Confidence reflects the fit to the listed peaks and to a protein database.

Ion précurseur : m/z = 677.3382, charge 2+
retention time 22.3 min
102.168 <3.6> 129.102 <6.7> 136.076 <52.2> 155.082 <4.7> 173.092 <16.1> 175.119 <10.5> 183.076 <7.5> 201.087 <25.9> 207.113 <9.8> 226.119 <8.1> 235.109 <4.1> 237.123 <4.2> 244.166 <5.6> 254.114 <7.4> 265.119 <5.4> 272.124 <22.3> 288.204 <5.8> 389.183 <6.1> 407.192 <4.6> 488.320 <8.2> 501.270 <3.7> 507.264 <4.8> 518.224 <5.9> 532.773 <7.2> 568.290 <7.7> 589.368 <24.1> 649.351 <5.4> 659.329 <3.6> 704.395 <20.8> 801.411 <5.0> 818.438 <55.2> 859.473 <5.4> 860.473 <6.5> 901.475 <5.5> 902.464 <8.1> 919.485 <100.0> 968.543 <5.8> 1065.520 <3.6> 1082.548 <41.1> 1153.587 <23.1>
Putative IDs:
1. EAAYTNDTSIIR - near certain
Molecular formula: C57H92N16O22
Theoretical neutral mass: 1352.6572 Da
Matched intensity: 88%
Bond coverage: 9 of 11
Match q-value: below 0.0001
Organism: Cellulophaga lytica
Measured neutral mass: 1352.662 Da
Fragment ions:
mz,ion
136.076,imm Y
173.092,a2
175.119,y1
183.076,b2-18
201.087,b2
207.113,internal AY-28
235.109,internal AY
237.123,internal YT-28
254.114,b3-18
265.119,internal YT
272.124,b3
288.204,y2
407.192,internal AAYT
488.320,y4
518.224,b5-18
532.773,y9-18^2
568.290,y10-18^2
589.368,y5
704.395,y6
801.411,y7-17
818.438,y7
901.475,y8-18
902.464,y8-17
919.485,y8
1065.520,y9-17
1082.548,y9
1153.587,y10

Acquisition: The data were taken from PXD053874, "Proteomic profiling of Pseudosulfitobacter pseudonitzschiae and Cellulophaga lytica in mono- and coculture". Species in the dataset: Cellulophaga lytica and Pseudosulfitobacter pseudonitzschiae. Enzymatic digestion was performed using trypsin. The peptide ions were fragmented by HCD; the mass spectrometer was Orbitrap Exploris 480.